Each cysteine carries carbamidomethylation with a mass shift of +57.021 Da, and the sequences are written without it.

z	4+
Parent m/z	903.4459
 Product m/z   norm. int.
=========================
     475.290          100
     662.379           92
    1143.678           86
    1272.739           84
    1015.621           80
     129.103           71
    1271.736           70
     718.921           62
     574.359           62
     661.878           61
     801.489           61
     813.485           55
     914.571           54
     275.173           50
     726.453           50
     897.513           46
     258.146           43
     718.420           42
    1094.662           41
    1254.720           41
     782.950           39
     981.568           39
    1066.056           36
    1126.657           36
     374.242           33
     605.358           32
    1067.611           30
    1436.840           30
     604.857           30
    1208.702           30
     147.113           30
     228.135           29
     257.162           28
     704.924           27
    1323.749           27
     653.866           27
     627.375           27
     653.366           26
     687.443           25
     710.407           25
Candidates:
1. AHAVEGQVEDVVGNLRQGTVALQEAQDTM[Oxidation]QGTSR 60%
Measured neutral mass: 3609.754 Da
Peak annotations:
- 1066.056: b21++

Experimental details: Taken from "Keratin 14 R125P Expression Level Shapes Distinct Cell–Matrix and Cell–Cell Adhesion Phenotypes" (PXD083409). The sample under study is from Homo sapiens. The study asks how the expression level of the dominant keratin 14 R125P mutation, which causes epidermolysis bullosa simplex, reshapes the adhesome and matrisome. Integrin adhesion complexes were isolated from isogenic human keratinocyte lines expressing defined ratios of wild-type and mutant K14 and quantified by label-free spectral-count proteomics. Sample details: material: integrin adhesion complexes from keratinocytes; time: 72 h culture; extract: DTBP-crosslinked integrin adhesion complex isolation, in-gel trypsin digestion. The digestion used trypsin. Mass spectrometer: Q Exactive HF.